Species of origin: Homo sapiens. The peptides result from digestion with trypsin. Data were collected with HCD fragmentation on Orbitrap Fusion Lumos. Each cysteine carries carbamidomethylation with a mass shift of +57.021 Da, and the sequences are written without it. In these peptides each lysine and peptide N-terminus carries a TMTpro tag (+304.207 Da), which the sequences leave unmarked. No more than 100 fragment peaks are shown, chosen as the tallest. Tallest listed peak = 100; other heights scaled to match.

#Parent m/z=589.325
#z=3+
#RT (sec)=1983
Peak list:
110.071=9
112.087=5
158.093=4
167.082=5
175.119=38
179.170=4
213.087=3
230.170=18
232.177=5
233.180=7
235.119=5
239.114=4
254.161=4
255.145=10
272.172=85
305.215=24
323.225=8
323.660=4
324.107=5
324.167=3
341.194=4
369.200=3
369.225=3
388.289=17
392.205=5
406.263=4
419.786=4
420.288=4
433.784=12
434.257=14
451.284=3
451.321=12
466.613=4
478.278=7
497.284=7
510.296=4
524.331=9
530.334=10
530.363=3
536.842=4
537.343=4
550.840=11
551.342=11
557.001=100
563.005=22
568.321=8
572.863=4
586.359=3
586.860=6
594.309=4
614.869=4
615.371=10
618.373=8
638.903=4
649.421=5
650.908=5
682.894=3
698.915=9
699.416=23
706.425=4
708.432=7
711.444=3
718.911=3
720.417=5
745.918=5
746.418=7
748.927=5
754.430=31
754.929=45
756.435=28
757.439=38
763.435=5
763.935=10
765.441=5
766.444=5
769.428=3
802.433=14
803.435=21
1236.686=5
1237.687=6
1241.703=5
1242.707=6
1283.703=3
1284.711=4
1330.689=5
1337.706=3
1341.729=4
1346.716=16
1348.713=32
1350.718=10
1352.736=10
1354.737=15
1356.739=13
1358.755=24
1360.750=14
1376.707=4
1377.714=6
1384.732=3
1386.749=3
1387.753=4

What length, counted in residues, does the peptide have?
It has 10 residues.

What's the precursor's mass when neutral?
1764.953 Da, where the mass equals 3 times (m/z − 1.00728).

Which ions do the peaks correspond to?
110.071 (H immonium), 112.087 (R-NH3 immonium), 158.093 (y1-NH3), 175.119 (y1), 254.161 (y2-H2O), 255.145 (y2-NH3), 272.172 (y2), 305.215 (intact tag), 341.194 (y3-H3PO4), 406.263 (a1), 433.784 (b2 2+), 434.257 (b1), 497.284 (y5-H3PO4), 550.840 (b4 2+), 551.342 (b4 2+ 13C), 568.321 (y6-H3PO4), 586.359 (b5 2+), 614.869 (b6 2+), 698.915 (b8-H3PO4 2+), 802.433 (y8-H3PO4)

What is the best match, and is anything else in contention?
EKPHAGVS(+79.97)PR
Chance of being right: 99%

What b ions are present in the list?
b1, b2, b4, b5 and b6.

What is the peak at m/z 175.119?
That peak, m/z 175.119, is y1: the last residue (R), charge 1+.